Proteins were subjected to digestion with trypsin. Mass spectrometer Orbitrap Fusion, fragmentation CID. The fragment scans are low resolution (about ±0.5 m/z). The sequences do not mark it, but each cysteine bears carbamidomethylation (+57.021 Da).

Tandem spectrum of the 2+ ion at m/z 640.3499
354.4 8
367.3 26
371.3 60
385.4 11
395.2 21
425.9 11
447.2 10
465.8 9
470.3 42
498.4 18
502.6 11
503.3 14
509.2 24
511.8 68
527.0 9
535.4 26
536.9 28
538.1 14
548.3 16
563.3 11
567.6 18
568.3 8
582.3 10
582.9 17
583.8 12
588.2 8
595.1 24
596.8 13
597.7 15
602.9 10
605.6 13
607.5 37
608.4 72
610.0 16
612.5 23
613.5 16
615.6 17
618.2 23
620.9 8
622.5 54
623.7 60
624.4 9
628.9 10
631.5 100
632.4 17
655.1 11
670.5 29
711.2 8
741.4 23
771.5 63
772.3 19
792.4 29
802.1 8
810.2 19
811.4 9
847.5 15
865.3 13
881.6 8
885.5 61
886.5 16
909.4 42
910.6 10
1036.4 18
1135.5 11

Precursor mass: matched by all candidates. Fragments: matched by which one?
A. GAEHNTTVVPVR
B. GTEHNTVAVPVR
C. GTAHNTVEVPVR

Candidate A. How many b and y ions match? 13 for A, 6 for B and 7 for C.

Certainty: almost certain
Fragment annotation: 371.3 y3, 470.3 y4, 670.5 y6, 771.5 y7, 885.5 y8, 511.8 y9²⁺, 395.2 b4, 509.2 b5, 909.4 b9, 792.4 b8-H2O, 631.5 parent-H2O²⁺, 772.3 y7+i, 886.5 y8+i, 910.6 b9+i